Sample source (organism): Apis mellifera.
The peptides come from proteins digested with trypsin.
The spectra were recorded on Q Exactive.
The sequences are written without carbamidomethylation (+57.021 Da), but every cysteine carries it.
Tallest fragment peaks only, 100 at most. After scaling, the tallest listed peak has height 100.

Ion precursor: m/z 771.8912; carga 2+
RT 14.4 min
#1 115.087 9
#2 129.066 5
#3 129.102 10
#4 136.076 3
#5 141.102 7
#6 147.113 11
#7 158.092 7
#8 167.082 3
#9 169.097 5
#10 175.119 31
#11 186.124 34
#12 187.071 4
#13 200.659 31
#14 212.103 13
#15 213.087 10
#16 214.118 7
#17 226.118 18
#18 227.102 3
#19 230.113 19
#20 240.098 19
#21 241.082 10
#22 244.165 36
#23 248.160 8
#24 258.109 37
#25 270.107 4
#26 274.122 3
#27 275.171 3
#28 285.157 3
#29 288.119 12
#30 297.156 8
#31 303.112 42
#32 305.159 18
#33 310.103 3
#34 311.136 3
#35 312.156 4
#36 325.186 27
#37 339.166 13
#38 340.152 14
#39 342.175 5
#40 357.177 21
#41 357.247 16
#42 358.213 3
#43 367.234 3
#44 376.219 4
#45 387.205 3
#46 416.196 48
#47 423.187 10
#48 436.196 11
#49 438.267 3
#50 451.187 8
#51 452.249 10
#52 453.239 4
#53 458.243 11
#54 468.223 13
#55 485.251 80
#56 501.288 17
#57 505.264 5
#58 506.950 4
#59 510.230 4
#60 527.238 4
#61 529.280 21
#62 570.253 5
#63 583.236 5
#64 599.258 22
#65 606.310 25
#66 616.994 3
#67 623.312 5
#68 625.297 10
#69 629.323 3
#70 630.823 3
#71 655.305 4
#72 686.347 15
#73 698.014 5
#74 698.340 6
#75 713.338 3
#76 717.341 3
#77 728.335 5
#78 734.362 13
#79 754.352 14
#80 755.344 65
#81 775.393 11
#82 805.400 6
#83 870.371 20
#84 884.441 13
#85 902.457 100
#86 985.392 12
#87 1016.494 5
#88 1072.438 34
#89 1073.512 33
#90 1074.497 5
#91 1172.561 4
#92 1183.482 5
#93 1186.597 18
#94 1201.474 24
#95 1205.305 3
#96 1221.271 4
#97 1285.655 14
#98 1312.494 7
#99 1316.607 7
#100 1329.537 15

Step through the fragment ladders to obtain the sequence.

The precursor has m/z 771.8912 and charge 2+, which gives a neutral mass of 1541.768 Da.

Here is the y series, read from the C-terminus and starting from water plus a proton (19.018):
y1 147.113: +128.095 = K
y2 248.160: +101.047 = T
y3 376.219: +128.059 = Q
y4 505.264: +129.045 = E
y5 606.310: +101.046 = T
y6 734.362: +128.052 = Q
y7 805.400: +71.038 = A
y8 902.457: +97.057 = P
y9 1016.494: +114.037 = N
y10 1073.512: +57.018 = G
y11 1186.597: +113.085 = L/I
y12 1285.655: +99.058 = V
Whole peptide (MH+) minus the last y ion: 257.12 = tentatively A + W, or E + K, or E + Q, order unknown

The b-ion series, read from the N-terminus, with a start of 1.007 (one proton):
b2 258.109: +257.102 = tentatively A + W, or C(+57.02) + P, or E + Q, order unknown
b3 357.177: +99.068 = V

The steps fix [gap 257.102]VLGNPAQTEQTK, where a mass stands for residues that they leave open. L = Leu or Ile.

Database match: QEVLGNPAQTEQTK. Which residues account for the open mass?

QE accounts for the 257.102 gap (calc. 257.101).
Calculated mass 1541.769 Da; observed 1541.768 Da.

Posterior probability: 99%
Labelled peaks:
- 147.113: y1
- 248.160: y2
- 376.219: y3
- 505.264: y4
- 606.310: y5
- 734.362: y6
- 805.400: y7
- 902.457: y8
- 1016.494: y9
- 1073.512: y10
- 1186.597: y11
- 1285.655: y12
- 258.109: b2
- 357.177: b3
- 129.102: y1-18
- 358.213: y3-18
- 717.341: y6-17
- 884.441: y8-18
- 240.098: b2-18
- 241.082: b2-17
- 339.166: b3-18
- 340.152: b3-17
- 452.249: b4-18
- 453.239: b4-17
- 623.312: b6-18
- 230.113: a2
- 285.157: internal LGN
- 297.156: internal PAQ
- 655.305: internal PAQTEQ